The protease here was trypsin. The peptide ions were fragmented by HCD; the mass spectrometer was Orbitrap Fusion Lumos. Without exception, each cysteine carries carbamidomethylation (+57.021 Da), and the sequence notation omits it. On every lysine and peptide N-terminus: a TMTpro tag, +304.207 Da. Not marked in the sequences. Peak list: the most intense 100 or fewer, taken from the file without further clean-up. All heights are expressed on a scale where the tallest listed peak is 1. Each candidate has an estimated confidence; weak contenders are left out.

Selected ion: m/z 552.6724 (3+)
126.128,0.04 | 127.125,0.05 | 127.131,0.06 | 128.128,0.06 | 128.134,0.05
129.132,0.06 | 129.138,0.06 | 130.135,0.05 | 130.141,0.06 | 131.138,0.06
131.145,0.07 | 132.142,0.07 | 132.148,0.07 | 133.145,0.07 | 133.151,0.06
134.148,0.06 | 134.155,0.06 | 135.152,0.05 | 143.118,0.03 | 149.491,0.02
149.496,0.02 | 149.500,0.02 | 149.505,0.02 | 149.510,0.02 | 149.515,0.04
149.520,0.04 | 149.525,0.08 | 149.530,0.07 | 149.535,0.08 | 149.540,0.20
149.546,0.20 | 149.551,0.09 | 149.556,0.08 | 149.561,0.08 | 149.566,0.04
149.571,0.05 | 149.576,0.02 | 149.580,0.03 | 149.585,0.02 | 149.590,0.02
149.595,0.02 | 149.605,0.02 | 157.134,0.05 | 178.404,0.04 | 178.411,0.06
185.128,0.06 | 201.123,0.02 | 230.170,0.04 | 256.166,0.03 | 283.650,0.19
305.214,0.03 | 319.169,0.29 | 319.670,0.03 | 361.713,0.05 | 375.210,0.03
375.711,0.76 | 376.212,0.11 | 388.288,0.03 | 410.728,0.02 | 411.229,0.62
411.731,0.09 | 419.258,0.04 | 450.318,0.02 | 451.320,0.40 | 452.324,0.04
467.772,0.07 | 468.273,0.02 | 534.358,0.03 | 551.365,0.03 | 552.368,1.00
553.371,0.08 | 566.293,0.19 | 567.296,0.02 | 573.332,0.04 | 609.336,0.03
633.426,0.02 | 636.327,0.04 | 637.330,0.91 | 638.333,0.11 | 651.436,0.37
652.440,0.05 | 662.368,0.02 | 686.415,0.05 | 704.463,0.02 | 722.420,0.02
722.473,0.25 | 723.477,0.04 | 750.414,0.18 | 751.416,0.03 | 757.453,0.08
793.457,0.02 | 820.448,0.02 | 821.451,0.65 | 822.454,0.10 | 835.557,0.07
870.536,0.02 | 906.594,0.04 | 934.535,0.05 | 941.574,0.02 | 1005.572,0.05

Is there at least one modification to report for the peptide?
Yep: oxidation on M3.

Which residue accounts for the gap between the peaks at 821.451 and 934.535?
A difference of 113.084 is observed; it matches leucine or isoleucine (L/I), residue mass 113.084.

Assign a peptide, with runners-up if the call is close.
1. GGM[Oxidation]ALALAVTK	very high, 99%

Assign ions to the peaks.
- 126.13: reporter
- 127.13: reporter
- 127.13: reporter
- 128.13: reporter
- 128.13: reporter
- 129.13: reporter
- 129.14: reporter
- 130.14: reporter
- 130.14: reporter
- 131.14: reporter
- 131.15: reporter
- 132.14: reporter
- 132.15: reporter
- 133.15: reporter
- 133.15: reporter
- 134.15: reporter
- 134.16: reporter
- 135.15: reporter
- 157.13: AL-CO internal
- 185.13: AL internal
- 201.12: VT internal
- 256.17: ALA internal
- 305.21: intact tag
- 419.26: b2
- 451.32: y1
- 452.32: y1 13C
- 534.36: y2-H2O
- 566.29: b3
- 567.30: b3 13C
- 573.33: b4-CH4SO
- 609.34: a4
- 633.43: y3-H2O
- 637.33: b4
- 638.33: b4 13C
- 651.44: y3
- 652.44: y3 13C
- 686.42: b5-CH4SO
- 704.46: y4-H2O
- 722.42: a5
- 722.47: y4
- 723.48: y4 13C
- 750.41: b5
- 751.42: b5 13C
- 757.45: b6-CH4SO
- 793.46: a6
- 821.45: b6
- 822.45: b6 13C
- 835.56: y5
- 870.54: b7-CH4SO
- 906.59: y6
- 934.54: b7
- 941.57: b8-CH4SO
- 1005.57: b8

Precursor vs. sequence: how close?
The computed m/z is 552.6718; the error is therefore +1.0 ppm.

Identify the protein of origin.
RNA-binding protein RO60 (RO60, P10155), residues 160 to 170.

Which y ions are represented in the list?
y1, y3, y4, y5 and y6.

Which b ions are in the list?
b2, b3, b4, b5, b6, b7 and b8.